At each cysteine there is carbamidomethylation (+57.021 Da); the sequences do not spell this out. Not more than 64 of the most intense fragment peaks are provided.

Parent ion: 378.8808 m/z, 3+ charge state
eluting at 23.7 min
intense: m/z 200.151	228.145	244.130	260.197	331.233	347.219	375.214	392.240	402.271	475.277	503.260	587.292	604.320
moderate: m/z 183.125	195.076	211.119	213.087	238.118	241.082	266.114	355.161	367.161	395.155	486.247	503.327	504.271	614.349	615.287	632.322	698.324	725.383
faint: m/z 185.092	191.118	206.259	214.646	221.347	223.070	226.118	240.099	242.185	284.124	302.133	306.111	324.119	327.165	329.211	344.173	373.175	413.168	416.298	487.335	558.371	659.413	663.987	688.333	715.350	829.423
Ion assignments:
260.20 → y(2)
331.23 → y(3)
402.27 → y(4)
228.15 → b(2)
375.21 → b(3)
242.19 → y(2)-18
614.35 → y(6)-18
211.12 → b(2)-17
486.25 → b(4)-17
615.29 → b(5)-17
715.35 → b(6)-18
200.15 → a(2)
347.22 → a(3)
226.12 → int(TAA-18)
244.13 → int(TAA)
284.12 → int(ETA-18)
302.13 → int(ETA)
373.18 → int(ETAA)
Call: RAFQETAALK (0.99)
Modifications: none | Molecular formula: C50H83N15O15 | Calculated mass: 1133.6193 Da | Error: +1.1 ppm | Backbone bonds with an ion: 5 of 9 | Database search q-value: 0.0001 | Measured neutral mass: 1133.621 Da

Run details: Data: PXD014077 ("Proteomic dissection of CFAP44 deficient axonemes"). In terms of species, the sample is from Leishmania mexicana MHOM/GT/2001/U1103. Recorded for this sample: strain: MHOM/GT/2001/U1103 Cas9 T7; material: flagellar skeletons (axonemes) of promastigotes; genotype: parental (Cas9 T7); extract: detergent- and salt-insoluble flagellar skeleton fraction. Proteins were proteolysed with trypsin. Tandem mass spectra were obtained on Q Exactive by means of HCD fragmentation.